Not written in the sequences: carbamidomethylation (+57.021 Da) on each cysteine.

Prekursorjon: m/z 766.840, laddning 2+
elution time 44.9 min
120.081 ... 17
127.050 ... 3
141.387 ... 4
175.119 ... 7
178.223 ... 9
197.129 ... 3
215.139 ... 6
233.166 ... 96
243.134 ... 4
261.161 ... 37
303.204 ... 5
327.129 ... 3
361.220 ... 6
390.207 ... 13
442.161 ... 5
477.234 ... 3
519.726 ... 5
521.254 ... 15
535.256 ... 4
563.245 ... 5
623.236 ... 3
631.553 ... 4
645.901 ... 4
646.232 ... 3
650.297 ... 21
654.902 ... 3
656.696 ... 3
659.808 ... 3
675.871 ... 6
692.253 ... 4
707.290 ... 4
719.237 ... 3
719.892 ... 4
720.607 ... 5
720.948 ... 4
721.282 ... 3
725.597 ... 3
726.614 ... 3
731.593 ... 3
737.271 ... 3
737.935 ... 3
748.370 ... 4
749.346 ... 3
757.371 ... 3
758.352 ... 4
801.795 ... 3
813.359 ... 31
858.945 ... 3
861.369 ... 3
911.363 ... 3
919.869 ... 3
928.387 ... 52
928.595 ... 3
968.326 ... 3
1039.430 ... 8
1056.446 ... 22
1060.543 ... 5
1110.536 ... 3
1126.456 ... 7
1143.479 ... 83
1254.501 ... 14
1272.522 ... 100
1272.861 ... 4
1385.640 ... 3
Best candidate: FIESQDYECSVR
P(correct): 99%
Mods: only the fixed ones
Chemical formula: C65H97N17O24S
Theoretical neutral mass: 1531.6613 Da
Intensity explained: 77%
Bond coverage: 9 of 11
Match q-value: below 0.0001
Order taken from the database: F1-I2, S10-V11
Annotated peaks: 120.081: imm. F, 175.119: y_1, 215.139: int. IE-CO, 233.166: a_2, 243.134: int. IE, 261.161: b_2, 361.220: y_3, 390.207: b_3, 477.234: b_4, 519.726: y_8-H2O++, 521.254: y_4, 650.297: y_5, 813.359: y_6, 911.363: y_7-NH3, 928.387: y_7, 1056.446: y_8, 1126.456: y_9-NH3, 1143.479: y_9, 1254.501: y_10-H2O, 1272.522: y_10

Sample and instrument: Cleavage enzyme: trypsin. Fragmentation: HCD; instrument: Orbitrap Fusion Lumos.